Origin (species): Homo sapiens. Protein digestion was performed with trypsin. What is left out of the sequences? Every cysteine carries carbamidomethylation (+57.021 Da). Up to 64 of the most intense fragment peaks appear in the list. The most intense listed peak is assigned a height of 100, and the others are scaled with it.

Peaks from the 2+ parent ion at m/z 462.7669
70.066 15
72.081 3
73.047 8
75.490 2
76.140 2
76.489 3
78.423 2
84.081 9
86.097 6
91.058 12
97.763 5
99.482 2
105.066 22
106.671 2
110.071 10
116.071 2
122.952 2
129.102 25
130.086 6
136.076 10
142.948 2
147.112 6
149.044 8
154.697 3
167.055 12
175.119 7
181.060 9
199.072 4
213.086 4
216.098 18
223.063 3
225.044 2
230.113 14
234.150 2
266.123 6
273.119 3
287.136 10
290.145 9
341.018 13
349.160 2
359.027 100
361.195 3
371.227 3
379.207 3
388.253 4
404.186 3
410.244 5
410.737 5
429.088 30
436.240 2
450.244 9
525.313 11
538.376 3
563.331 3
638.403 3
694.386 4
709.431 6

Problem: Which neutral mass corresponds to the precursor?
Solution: With 1.00728 as the proton mass, (m/z − 1.00728) × 2 = 923.519 Da.

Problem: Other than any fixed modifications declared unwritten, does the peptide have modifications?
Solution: No, none.

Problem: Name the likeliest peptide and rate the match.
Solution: SQAIHQLK (prob. 0.99)

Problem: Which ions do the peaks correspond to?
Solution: 147.112 [y1], 388.253 [y3], 525.313 [y4], 638.403 [y5], 709.431 [y6], 216.098 [b2], 287.136 [b3], 129.102 [y1-H2O], 130.086 [y1-NH3], 371.227 [y3-NH3], 410.737 [y7-NH3^2], 199.072 [b2-NH3], 84.081 [imm. K-NH3], 86.097 [imm. L/I], 110.071 [imm. H]

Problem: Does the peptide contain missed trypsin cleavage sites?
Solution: None present.

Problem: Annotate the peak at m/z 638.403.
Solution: m/z 638.403 is y5: the last 5 residues (IHQLK), charge 1+.

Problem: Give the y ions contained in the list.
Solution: y1, y3, y4, y5 and y6.

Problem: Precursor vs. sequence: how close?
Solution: The calculated value is m/z 462.7667, and the resulting error is +0.4 ppm.